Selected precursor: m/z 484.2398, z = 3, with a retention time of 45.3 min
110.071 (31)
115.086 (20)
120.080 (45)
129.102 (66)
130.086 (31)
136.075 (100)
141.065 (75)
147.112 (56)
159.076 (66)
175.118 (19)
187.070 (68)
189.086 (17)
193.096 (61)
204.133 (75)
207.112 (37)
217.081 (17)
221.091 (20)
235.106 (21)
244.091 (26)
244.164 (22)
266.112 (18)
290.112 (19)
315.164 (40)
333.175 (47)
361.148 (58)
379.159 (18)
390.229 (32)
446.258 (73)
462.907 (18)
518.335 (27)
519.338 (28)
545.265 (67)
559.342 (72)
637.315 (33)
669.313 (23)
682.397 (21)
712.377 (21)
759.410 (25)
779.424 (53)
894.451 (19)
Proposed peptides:
* LSSRPAFM(ox)PSEGR, probability 90%
PTMs: oxidation on M8; Chemical formula: C61H99N19O20S; Calculated mass: 1449.7034 Da; Precursor mass error: -4.0 ppm; Matched intensity: 15%; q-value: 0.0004; Organism: Sparus aurata; Precursor neutral mass: 1449.698 Da; Residues the ladder does not order: S2-F7, P9-G12
Annotation:
* 120.080 = imm F
* 175.118 = y1
* 462.907 = p-CH4SO(3+)
* 545.265 = y5
* 637.315 = y12-CH4SO(2+)
* 669.313 = y12(2+)
* 759.410 = b7

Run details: Taxonomy: Sparus aurata. Sample conditions: material: skin mucus; treatment: hypoxia. Protease: trypsin. Tandem mass spectra were obtained on Q Exactive.